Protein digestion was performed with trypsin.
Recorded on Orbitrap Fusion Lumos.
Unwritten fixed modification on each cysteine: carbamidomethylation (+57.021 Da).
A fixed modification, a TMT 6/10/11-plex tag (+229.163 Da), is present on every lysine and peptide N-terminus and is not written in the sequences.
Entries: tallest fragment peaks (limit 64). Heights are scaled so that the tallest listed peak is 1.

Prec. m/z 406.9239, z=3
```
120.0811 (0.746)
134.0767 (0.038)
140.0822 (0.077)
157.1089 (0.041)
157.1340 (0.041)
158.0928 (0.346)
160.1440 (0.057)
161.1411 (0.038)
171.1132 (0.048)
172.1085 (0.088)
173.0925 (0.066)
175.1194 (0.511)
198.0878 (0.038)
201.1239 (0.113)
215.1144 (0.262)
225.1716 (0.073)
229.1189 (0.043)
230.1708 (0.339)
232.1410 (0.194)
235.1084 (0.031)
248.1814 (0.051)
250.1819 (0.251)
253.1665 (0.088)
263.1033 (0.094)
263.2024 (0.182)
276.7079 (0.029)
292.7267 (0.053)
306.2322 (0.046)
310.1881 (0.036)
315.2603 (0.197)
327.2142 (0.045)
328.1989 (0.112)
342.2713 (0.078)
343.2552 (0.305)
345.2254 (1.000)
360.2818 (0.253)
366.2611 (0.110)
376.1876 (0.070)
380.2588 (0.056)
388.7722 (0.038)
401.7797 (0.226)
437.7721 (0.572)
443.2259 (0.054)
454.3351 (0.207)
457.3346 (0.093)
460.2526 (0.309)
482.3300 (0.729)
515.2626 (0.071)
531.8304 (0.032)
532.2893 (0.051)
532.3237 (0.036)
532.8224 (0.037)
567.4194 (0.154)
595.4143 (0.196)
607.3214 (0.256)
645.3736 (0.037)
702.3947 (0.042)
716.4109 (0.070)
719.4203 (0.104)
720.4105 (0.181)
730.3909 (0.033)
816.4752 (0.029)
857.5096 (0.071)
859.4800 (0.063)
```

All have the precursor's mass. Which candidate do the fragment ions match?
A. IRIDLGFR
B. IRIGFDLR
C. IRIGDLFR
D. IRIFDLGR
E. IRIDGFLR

D, peptide IRIFDLGR. A count of matched b and y ions gives 5 for A, 5 for B, 5 for C, 10 for D and 5 for E.

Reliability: 99%
Ion assignments:
mz,ion
120.0811,F immonium
157.1089,y1-H2O
158.0928,y1-NH3
171.1132,int(LG)
175.1194,y1
201.1239,int(DL-CO)
215.1144,y2-NH3
229.1189,int(DL)
230.1708,whole tag
232.1410,y2
235.1084,int(FD-CO)
250.1819,b2++
263.1033,int(FD)
315.2603,a1
327.2142,y3-H2O
328.1989,y3-NH3
343.2552,b1
345.2254,y3
376.1876,int(IFD)
380.2588,b4++
437.7721,b5++
443.2259,y4-NH3
460.2526,y4
482.3300,b2-NH3
532.2893,int(RIFD)
595.4143,b3-NH3
607.3214,y5
702.3947,y6-H2O
720.4105,y6
857.5096,b5-NH3
859.4800,y7-NH3